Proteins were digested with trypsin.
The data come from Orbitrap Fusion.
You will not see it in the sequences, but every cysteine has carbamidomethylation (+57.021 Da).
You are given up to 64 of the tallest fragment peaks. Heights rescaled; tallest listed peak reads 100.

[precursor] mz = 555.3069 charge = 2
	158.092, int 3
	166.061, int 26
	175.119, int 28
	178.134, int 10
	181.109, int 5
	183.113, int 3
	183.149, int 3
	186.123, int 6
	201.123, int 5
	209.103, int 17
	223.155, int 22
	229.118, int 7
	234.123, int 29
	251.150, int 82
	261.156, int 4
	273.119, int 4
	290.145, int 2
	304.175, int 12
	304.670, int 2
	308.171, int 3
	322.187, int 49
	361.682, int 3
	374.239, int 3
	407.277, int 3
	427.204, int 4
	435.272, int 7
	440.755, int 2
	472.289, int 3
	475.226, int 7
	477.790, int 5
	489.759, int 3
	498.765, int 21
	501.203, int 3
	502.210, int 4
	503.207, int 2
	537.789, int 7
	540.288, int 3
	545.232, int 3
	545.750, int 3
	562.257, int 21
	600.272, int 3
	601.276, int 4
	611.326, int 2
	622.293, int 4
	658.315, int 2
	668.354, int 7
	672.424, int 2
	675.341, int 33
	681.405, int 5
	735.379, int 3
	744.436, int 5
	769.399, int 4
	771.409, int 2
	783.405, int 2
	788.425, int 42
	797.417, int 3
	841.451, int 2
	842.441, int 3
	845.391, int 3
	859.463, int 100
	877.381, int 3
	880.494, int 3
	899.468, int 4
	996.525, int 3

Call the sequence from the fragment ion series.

The precursor has m/z 555.3069 and charge 2+, which gives a neutral mass of 1108.599 Da.

Reading the y ions from the C-terminus, with water plus a proton (19.018) as the start:
y1 175.119: +156.101 = R
y2 290.145: +115.026 = D
y4 475.226: +185.081 = maybe A + N, or G + Q; order not shown
y5 562.257: +87.031 = S
y6 675.341: +113.084 = L/I
y7 788.425: +113.084 = L/I
y8 859.463: +71.038 = A
y9 996.525: +137.062 = H
The last y ion falls 113.08 short of MH+, which corresponds to L/I

b series, N-terminal residue first, counted from a proton (1.007):
b2 251.150: +250.143 = maybe H + L/I; order not shown
b3 322.187: +71.037 = A
b4 435.272: +113.085 = L/I

These singly charged ions give only part of the sequence: LHALLS[185.081]DR. I and L are not distinguished.

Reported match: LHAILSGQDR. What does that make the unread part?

GQ accounts for the 185.081 gap (calc. 185.080).
Peptide mass: 1108.599 Da (calculated).

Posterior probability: 99%
Annotated peaks:
859.463 y8
251.150 b2
322.187 b3
788.425 y7
675.341 y6
175.119 y1
223.155 a2
562.257 y5
498.765 y9^2
209.103 internal HA
304.175 b3-H2O
435.272 b4
475.226 y4
181.109 internal HA-CO
201.123 internal LS
273.119 y2-NH3
842.441 y8-NH3
407.277 a4
545.232 y5-NH3
158.092 y1-NH3
996.525 y9
183.113 internal LS-H2O
489.759 y9-H2O^2
658.315 y6-NH3
290.145 y2
841.451 y8-H2O
Apparently also in the isolation window: LDAQGHILNK, charge 2, m/z 554.81; its peaks: b2 229.118, y2 261.156, y3 374.239, b6 622.293, y6 681.405, b7 735.379, y8 880.494